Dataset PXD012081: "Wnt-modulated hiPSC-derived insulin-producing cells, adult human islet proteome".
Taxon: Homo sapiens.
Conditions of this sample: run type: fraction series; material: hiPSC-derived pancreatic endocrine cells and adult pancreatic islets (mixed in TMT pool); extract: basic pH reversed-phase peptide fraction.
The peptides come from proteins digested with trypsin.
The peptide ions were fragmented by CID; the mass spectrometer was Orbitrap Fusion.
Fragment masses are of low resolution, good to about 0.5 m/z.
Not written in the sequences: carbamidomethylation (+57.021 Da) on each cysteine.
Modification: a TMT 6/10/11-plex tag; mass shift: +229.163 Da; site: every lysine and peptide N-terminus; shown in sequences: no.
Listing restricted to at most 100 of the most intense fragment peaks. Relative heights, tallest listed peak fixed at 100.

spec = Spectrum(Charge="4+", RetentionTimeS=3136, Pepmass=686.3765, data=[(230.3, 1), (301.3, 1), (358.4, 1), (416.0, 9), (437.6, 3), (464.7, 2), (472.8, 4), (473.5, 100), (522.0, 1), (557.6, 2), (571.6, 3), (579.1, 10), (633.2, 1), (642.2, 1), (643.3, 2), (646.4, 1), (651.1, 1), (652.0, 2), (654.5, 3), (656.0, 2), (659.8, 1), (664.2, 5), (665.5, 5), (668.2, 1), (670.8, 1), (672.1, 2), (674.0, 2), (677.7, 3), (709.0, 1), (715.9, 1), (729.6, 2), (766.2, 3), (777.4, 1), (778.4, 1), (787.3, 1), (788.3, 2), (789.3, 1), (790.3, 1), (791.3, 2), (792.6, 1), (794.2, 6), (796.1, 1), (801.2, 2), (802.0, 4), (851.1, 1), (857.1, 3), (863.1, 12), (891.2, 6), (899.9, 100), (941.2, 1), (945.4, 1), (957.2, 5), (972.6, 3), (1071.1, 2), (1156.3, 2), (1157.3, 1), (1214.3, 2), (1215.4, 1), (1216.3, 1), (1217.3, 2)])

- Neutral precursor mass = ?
  2741.477 Da, calculated as (m/z − 1.00728) × 4.

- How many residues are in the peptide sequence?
  Its length is 18 residues.

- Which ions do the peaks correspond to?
  579.1 y8^2, 643.3 y9^2, 766.2 y11^2, 899.9 y14^2, 957.2 y15^2, 416.0 b3^2, 473.5 b4^2, 571.6 b6^2, 664.2 b8^2, 794.2 b10^2

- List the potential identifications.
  {"QKDDPVANMEPVQGENKR": "99%"}

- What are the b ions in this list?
  b3, b4, b6, b8 and b10.

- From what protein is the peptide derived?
  Dynein axonemal assembly factor 10 (DNAAF10, Q96MX6), residues 148 to 165.